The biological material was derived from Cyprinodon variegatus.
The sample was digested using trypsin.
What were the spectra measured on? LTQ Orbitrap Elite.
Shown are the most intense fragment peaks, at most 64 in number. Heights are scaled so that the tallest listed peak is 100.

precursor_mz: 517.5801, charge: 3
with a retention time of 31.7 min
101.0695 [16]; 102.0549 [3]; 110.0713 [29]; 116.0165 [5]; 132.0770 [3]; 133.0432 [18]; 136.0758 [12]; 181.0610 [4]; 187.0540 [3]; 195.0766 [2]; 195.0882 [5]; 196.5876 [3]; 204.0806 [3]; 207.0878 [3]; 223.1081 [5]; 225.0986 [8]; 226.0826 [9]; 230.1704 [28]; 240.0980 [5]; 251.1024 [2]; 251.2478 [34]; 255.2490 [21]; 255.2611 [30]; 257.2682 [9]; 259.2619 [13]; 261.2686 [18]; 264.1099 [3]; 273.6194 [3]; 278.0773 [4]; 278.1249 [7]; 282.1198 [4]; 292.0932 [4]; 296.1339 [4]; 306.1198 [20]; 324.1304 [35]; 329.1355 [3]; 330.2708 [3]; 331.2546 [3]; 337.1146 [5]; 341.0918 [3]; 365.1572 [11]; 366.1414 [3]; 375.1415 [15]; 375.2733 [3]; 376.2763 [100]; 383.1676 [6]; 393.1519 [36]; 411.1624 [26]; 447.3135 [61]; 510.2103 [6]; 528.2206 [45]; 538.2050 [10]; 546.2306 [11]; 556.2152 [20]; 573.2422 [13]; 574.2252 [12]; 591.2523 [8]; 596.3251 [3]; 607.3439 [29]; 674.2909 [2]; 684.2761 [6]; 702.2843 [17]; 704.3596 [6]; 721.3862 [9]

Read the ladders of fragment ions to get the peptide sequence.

Precursor (3+) at m/z 517.5801: neutral mass 1549.718 Da.

The y ions, taken from the C-terminus, build up from water plus a proton (19.018):
y1 376.2763: +357.2585 = K(+229.16)
y2 447.3135: +71.0372 = A
y3 607.3439: +160.0304 = C(+57.02)
y4 721.3862: +114.0423 = N
From the last y ion to the whole peptide (MH+): 829.34 = an unresolved gap

In the b series, reading runs from the N-terminus and begins at a proton (1.007):
b? 324.1304: +323.1231 = a mass that would fit H + W
b? 411.1624: +87.0320 = S
b? 574.2252: +163.0628 = Y
b? 702.2843: +128.0591 = Q

Joining the ladders at b 702.2843 and y 721.3862: 128.06 = Q

Partial sequence: (323.1231 Da)SYQQNC[+57.0215]AK[+229.1629].

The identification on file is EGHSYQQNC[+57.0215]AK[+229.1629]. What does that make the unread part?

323.1231 Da is EGH, whose residues add up to 323.123.
Calculated mass 1549.715 Da; observed 1549.718 Da.

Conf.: 99%
Assignments: {"101.0695": "imm(Q)", "102.0549": "a1", "110.0713": "imm(H)", "133.0432": "imm(C(cam))", "136.0758": "imm(Y)", "195.0882": "int(GH)", "207.0878": "int(HS-H2O)", "223.1081": "int(SY-CO)", "225.0986": "int(HS)", "230.1704": "intact tag", "251.1024": "int(SY)", "264.1099": "int(GHS-H2O)", "282.1198": "int(GHS)", "296.1339": "a3", "306.1198": "b3-H2O", "324.1304": "b3", "376.2763": "y1", "383.1676": "a4", "393.1519": "b4-H2O", "411.1624": "b4", "447.3135": "y2", "546.2306": "a5", "556.2152": "b5-H2O", "574.2252": "b5", "607.3439": "y3", "674.2909": "a6", "684.2761": "b6-H2O", "702.2843": "b6", "704.3596": "y4-NH3", "721.3862": "y4"}